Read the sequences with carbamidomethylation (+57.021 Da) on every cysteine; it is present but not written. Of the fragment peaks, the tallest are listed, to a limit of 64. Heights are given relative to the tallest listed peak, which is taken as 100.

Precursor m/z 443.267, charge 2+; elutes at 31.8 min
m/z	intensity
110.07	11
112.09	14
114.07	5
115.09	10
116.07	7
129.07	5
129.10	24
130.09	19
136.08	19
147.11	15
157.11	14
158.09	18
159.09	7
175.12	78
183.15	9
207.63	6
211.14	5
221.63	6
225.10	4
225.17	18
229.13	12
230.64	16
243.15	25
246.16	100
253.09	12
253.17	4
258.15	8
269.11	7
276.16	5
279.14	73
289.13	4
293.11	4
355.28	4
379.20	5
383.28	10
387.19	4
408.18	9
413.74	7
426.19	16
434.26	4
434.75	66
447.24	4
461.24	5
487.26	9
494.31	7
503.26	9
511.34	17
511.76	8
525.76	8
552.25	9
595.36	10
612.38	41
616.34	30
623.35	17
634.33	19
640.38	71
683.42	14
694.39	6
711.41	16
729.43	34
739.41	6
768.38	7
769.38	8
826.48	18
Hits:
- RIIQEAR (moderate, 70%)
- RLIQEAR (very weak, 30%)
Ion assignments (best match): y2 246.16 | y1 175.12 | b5 640.38 | precursor-NH3²⁺ 434.75 | a5 612.38 | y6 729.43 | y5 616.34 | y1-NH3 158.09 | b4 511.34 | b5-NH3 623.35 | b6 711.41 | y1-H2O 157.11 | a6 683.42 | immonium R-NH3 112.09 | y2-NH3 229.13 | b3 383.28 | y4 503.26 | b4-NH3 494.31 | b6-NH3 694.39 | b2-NH3 253.17 | precursor-H2O²⁺ 434.26 | a3 355.28

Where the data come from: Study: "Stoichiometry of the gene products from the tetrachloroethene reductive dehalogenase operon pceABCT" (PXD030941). The analysed material came from Dehalobacter restrictus. The proteins were cleaved with trypsin. Fragmentation by HCD; spectra measured on Orbitrap Exploris 480.